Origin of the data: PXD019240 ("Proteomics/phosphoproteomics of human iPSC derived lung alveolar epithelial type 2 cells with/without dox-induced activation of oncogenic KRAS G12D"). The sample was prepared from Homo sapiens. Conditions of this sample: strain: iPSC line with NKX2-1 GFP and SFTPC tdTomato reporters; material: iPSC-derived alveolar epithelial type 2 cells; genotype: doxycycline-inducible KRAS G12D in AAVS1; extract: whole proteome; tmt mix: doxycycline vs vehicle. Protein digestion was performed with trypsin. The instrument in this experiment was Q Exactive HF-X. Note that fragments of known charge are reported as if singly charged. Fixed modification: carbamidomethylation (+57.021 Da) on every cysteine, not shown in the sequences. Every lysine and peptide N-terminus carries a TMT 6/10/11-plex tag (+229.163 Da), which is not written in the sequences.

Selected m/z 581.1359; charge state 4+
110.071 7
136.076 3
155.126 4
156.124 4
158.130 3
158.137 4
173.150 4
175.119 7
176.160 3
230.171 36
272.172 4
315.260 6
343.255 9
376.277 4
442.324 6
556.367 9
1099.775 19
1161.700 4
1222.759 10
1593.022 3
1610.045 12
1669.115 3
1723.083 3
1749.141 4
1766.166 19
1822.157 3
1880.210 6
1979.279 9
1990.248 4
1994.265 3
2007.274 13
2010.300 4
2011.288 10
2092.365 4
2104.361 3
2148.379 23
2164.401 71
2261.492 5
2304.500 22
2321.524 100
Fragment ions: 175.119 is y1, 272.172 is y2, 1099.775 is y5, 1669.115 is y8, 1766.166 is y9, 1880.210 is y10, 1979.279 is y11, 343.255 is b1, 442.324 is b2, 556.367 is b3, 1222.759 is b7, 1749.141 is y9-NH3, 315.260 is a1, 2321.524 is precursor, 230.171 is tag ion
Candidate peptides:
- IVNPPKDLKKPR (prob. 99%)
Mass error: +0.6 ppm | Backbone bonds with an ion: 7 of 11 | Protein match: Cytokine-like nuclear factor N-PAC (GLYR1, Q49A26) | Residues: 26-37 | Taxon: Homo sapiens | Residues whose order the peaks leave open: P5-D7, L8-K10